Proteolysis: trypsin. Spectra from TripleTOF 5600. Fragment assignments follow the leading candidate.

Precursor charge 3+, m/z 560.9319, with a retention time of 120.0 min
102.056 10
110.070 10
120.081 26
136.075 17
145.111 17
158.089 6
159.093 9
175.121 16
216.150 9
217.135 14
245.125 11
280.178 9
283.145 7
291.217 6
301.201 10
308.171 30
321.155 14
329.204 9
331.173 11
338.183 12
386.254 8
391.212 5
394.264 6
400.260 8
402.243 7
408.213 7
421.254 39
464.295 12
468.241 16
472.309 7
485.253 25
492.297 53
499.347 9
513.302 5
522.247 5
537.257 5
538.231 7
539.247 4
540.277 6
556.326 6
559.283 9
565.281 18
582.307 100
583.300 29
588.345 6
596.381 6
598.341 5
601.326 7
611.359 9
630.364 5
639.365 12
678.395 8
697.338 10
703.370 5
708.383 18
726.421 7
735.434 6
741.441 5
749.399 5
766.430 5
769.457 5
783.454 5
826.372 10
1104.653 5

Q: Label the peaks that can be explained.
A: {"Imm-E": 102.056, "Imm-F": 120.081, "Imm-Y": 136.075, "tag ion": 145.111, "y1": 175.121, "a1": 280.178, "y4-17^2": 283.145, "b1": 308.171, "y2-17": 321.155, "y2": 338.183, "b2": 421.254, "a3": 464.295, "y3": 485.253, "b3": 492.297, "y4-17": 565.281, "y4": 582.307, "b4": 639.365, "y5": 697.338, "b5-18": 708.383, "y6": 826.372}

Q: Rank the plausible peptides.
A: (+144.10)-YLAFSEEDPFYR - 0.99